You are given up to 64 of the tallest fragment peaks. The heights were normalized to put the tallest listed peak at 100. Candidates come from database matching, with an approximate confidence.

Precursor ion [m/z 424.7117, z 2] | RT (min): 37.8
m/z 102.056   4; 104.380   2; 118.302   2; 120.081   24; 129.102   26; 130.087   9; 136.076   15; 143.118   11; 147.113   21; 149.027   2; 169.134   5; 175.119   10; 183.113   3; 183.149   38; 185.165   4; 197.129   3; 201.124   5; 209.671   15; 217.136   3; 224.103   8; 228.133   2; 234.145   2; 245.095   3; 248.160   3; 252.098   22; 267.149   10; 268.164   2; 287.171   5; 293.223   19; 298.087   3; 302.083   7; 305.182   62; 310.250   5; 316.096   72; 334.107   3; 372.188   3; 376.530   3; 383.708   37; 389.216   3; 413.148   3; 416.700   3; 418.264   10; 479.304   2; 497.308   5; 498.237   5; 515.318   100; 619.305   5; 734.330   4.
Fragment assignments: 102.06 is a1, 129.10 is y1-H2O, 130.09 is y1-NH3, 147.11 is y1, 201.12 is y4-NH3++, 245.10 is int M[Oxidation]P, 248.16 is y2, 268.16 is int PIG, 287.17 is y3-H2O, 305.18 is y3, 316.10 is b3-H2O, 334.11 is b3, 413.15 is b4-H2O, 418.26 is y4, 497.31 is y5-H2O, 515.32 is y5
Proposed peptide: EGM[Oxidation]PIGTK 0.99
Modified residues: oxidation on M3 | Molecular formula: C35H61N9O13S | Calculated monoisotopic mass: 847.4110 Da | Precursor mass error: -2.5 ppm | Explained intensity: 54% | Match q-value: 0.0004 | Protein match: Large ribosomal subunit protein uL5 (rplE, A0A3S6QMI5) | Residues: 82-89 | Observed mass: 847.409 Da | Order not shown by the fragments: E1-M3

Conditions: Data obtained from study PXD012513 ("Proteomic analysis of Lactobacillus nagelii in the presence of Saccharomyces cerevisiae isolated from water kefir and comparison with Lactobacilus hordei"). Sample conditions: organism: Liquorilactobacillus hordei; strain: TMW 1.1822; material: whole culture cells; treatment: none (single culture); time: 10 hour; medium: water kefir medium. Enzyme used for proteolysis: trypsin. Acquisition: HCD on Q Exactive HF.